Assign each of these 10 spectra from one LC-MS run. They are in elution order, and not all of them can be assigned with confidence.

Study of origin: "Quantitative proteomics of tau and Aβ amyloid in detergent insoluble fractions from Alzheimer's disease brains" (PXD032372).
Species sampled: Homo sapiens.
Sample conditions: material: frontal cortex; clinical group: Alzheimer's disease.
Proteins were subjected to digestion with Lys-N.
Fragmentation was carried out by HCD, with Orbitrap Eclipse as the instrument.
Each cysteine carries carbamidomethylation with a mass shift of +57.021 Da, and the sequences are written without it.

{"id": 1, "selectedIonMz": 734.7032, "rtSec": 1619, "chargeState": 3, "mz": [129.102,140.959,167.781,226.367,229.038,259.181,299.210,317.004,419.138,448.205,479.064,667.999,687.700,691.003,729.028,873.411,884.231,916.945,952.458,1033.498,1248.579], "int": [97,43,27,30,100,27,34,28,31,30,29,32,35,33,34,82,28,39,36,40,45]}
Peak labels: 1033.498 (y9), 1248.579 (y11), 873.411 (y16++), 916.945 (y17++), 952.458 (y18++), 299.210 (b3), 729.028 (p-NH3+++)
Top candidate: KAVASPEATVSQTDENKARAE
ID confidence: 0.90
Other contenders: none
Modifications: none; Intensity explained: 35%; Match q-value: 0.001; Residues whose order the peaks leave open: K1-V3, P6-V10, S11-Q12, T13-E21

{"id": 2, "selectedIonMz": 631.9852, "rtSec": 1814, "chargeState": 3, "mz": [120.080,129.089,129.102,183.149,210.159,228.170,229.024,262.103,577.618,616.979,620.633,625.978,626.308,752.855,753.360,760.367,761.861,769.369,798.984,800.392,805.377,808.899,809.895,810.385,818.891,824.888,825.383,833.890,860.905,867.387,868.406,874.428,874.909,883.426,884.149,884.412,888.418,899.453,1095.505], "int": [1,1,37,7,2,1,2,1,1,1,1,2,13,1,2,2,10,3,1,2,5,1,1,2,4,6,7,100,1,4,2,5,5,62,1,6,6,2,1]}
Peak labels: 262.103 (y2), 867.387 (y7), 1095.505 (y9), 626.308 (y10++), 761.861 (y13++), 805.377 (y14++), 833.890 (y15++), 883.426 (y16++), 228.170 (b2), 752.855 (y13-H2O++), 753.360 (y13-NH3++), 824.888 (y15-H2O++), 825.383 (y15-NH3++), 874.428 (y16-H2O++), 874.909 (y16-NH3++), 210.159 (b2-H2O), 625.978 (p-H2O+++), 120.080 (immonium F)
Top candidate: KVGSPSSRIDRTNFSNE
ID confidence: 0.99
Other contenders: none
Modifications: none; Intensity explained: 73%; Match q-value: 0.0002; Residues whose order the peaks leave open: P5-S7, I9-D10, R11-S15, N16-E17

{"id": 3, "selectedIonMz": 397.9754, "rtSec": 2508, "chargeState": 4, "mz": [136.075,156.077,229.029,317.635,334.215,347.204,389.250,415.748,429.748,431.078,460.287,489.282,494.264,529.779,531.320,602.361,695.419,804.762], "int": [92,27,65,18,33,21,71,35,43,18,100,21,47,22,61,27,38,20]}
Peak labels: 389.250 (y3), 460.287 (y4), 531.320 (y5), 602.361 (y6), 695.419 (b6), 429.748 (b7++), 494.264 (b8++), 529.779 (b9++), 136.075 (immonium Y)
Top candidate: KRLAPEYEAAATRL
ID confidence: 0.90
Other contenders: none
Modifications: none; Intensity explained: 66%; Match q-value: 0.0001; Residues whose order the peaks leave open: K1-E6, T12-L14

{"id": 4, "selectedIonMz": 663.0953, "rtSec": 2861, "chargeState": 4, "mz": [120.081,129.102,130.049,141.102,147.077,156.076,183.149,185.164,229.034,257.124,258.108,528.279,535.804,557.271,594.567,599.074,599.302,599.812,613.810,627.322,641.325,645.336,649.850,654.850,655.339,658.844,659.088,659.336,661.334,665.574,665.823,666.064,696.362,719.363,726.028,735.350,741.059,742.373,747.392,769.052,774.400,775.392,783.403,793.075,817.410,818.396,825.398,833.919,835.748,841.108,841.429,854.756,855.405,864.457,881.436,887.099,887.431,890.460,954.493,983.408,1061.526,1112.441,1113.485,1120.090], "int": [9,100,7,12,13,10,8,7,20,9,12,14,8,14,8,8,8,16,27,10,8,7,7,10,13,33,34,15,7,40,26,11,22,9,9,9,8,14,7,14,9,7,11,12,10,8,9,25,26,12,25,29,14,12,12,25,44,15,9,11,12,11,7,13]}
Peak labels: 147.077 (y1), 655.339 (y10++), 719.363 (y11++), 833.919 (y13++), 890.460 (y14++), 954.493 (y15++), 817.410 (y20+++), 841.108 (y21+++), 742.373 (b7), 528.279 (b14+++), 130.049 (y1-NH3), 257.124 (y2-H2O), 258.108 (y2-NH3), 825.398 (y13-NH3++), 881.436 (y14-H2O++), 783.403 (b14-NH3++), 658.844 (p-NH3++++)
Top candidate: KALDENAKLTQQLEEERIQHQQ
ID confidence: 0.90
Other contenders: none
Modifications: none; Intensity explained: 23%; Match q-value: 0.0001; Residues whose order the peaks leave open: L3-A7, T10-Q11, L13-E14, E15-Q21

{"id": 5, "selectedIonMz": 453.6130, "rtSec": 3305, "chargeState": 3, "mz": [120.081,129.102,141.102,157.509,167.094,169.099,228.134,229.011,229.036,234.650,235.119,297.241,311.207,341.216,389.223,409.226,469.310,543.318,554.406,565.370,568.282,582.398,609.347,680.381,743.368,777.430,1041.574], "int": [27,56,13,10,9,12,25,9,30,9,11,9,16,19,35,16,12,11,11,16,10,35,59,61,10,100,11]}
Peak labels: 409.226 (y3), 609.347 (y5), 680.381 (y6), 777.430 (y7), 389.223 (y7++), 469.310 (b4), 582.398 (b5), 235.119 (y2-H2O), 565.370 (b5-NH3), 228.134 (int LN), 341.216 (int LLN)
Top candidate: KLLNLPASLRPH
ID confidence: 0.90
Other contenders: none
Modifications: none; Intensity explained: 61%; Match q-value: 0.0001; Residues whose order the peaks leave open: K1-N4, S8-L9, R10-H12

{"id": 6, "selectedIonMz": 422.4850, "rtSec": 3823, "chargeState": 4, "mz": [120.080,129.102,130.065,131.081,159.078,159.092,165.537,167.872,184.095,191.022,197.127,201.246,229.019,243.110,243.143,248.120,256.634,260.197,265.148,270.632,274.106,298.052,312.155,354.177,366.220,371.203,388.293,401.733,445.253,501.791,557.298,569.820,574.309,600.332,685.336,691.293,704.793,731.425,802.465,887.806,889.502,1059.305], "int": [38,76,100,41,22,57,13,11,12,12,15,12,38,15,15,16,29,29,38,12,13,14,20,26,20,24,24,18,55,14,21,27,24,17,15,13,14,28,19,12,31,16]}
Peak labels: 260.197 (y2), 388.293 (y3), 731.425 (y6), 366.220 (y6++), 802.465 (y7), 401.733 (y7++), 889.502 (y8), 445.253 (y8++), 501.791 (y9++), 243.143 (b2), 371.203 (b3), 685.336 (b5), 354.177 (b3-NH3), 270.632 (b4-NH3++), 159.092 (immonium W)
Top candidate: KNQWQLSADDLKKL
ID confidence: 0.99
Other contenders: none
Modifications: none; Intensity explained: 36%; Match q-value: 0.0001; Residues whose order the peaks leave open: K1-N2, W4-Q5, D9-L11, K13-L14

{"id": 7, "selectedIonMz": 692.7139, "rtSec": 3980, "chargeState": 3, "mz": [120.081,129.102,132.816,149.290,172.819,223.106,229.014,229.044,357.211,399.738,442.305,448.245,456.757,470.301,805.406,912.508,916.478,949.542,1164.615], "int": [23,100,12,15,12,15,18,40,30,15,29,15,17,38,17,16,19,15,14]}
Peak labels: 1164.615 (y11), 399.738 (b7++), 912.508 (b8), 456.757 (b8++), 916.478 (b17++), 448.245 (b8-NH3++)
Top candidate: KVRAPM(ox)VNPTLGVHEADLL
ID confidence: 0.60
Other contenders: none

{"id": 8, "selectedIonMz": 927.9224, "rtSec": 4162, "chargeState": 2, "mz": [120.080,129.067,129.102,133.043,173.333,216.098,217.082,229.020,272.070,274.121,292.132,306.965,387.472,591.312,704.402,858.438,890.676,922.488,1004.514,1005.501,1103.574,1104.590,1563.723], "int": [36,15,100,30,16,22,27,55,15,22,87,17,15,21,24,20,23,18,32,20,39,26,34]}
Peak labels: 292.132 (y2), 591.312 (b5), 704.402 (b6), 1004.514 (b9), 1103.574 (b10), 1563.723 (b14), 274.121 (y2-H2O), 858.438 (b8-NH3), 133.043 (immonium C(cam))
Top candidate: KEVAYLGNEVSDEECL
ID confidence: 0.90
Other contenders: none
Modifications: only the fixed ones; Intensity explained: 43%; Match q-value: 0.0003; Residues whose order the peaks leave open: K1-Y5, G7-E9, S11-E14, C15-L16

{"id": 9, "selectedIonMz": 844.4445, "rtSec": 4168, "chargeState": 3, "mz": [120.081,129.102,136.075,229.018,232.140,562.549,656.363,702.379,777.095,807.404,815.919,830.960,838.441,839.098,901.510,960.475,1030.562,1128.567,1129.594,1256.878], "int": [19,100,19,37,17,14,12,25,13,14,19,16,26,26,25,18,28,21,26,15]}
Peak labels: 232.140 (y2), 901.510 (y9), 1030.562 (y10), 702.379 (y14++), 1128.567 (b9), 815.919 (b14++), 807.404 (b14-NH3++), 838.441 (p-H2O+++)
Top candidate: KERVCNLIDSGTKEGASILLDGR
ID confidence: 0.60
Other contenders: none

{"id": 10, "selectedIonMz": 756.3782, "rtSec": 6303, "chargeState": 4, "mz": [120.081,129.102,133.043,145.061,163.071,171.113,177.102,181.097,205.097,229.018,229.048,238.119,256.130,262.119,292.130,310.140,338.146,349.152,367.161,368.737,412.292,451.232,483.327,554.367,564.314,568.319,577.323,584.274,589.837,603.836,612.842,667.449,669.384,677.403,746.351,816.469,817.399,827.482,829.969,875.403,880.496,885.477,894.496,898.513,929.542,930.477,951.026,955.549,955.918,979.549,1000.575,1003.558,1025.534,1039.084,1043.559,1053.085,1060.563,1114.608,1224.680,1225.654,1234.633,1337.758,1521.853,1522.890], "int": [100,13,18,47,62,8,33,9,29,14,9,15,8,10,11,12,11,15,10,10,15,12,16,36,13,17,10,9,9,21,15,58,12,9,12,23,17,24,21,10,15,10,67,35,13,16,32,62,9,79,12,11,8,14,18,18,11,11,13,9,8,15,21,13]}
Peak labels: 816.469 (y7), 929.542 (y8), 1000.575 (y9), 875.403 (b15++), 129.102 (y1-H2O), 133.043 (immonium C(cam))
Top candidate: KAYRDVAWLGECDQGCLALAELLGWK
ID confidence: 0.60
Other contenders: none
Likely also present: KGLIAAICAGPTALLAHEIGFGS (3+), giving 163.071 (y2), 310.140 (y3), 367.161 (y4), 412.292 (b4), 483.327 (b5), 554.367 (b6), 667.449 (b7), 746.351 (y7), 827.482 (b8), 898.513 (b9), 1043.559 (y10), 1224.680 (b13), 1337.758 (b14)